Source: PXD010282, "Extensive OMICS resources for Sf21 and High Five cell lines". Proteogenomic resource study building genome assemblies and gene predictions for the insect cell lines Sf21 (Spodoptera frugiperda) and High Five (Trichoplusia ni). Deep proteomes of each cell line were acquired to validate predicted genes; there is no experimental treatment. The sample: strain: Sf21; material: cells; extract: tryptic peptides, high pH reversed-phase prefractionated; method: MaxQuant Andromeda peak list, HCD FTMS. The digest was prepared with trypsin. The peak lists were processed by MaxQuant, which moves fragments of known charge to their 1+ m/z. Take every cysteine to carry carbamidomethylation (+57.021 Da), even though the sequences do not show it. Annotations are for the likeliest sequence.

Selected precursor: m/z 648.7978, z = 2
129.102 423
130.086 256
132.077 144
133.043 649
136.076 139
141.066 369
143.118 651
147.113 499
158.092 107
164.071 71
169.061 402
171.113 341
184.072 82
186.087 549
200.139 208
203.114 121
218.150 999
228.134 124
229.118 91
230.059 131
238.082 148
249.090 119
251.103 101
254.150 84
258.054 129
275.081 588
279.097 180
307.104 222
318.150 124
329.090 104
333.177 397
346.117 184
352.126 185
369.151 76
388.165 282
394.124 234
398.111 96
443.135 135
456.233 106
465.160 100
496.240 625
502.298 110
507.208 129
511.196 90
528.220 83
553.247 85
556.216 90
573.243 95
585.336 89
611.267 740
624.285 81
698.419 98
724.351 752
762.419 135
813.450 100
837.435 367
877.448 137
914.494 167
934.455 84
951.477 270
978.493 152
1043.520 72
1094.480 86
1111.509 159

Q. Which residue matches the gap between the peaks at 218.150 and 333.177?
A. It works out to 115.027, which fits aspartate (D) (residue mass 115.027).

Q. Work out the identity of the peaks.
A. y1-H2O = 129.102, y1-NH3 = 130.086, immonium C(cam) = 133.043, immonium Y = 136.076, y1 = 147.113, a2 = 158.092, b2-NH3 = 169.061, b2 = 186.087, y2-H2O = 200.139, y2 = 218.150, internal NL = 228.134, internal LD = 229.118, internal DY-CO = 251.103, internal NC = 275.081, internal DY = 279.097, b3-NH3 = 329.090, y3 = 333.177, b3 = 346.117, internal CNL = 388.165, internal DYD = 394.124, b4-NH3 = 443.135, internal DYDA = 465.160, y4 = 496.240, internal LDYD = 507.208, b5-NH3 = 556.216, b5 = 573.243, y5 = 611.267, y6 = 724.351, y7 = 837.435, y8-NH3 = 934.455, y8 = 951.477, y9-NH3 = 1094.480, y9 = 1111.509

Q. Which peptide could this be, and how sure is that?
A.
#1 ANCNLLDYDAK (confidence 0.99)

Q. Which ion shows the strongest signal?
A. The peak at m/z 218.150 comes from y2, that is, the last 2 residues (AK), charge 1+.

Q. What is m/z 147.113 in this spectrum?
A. The annotation at m/z 147.113 is y1, which stands for the last residue (K), charge 1+.

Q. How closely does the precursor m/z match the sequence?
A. -0.4 ppm, based on a calculated m/z of 648.7981.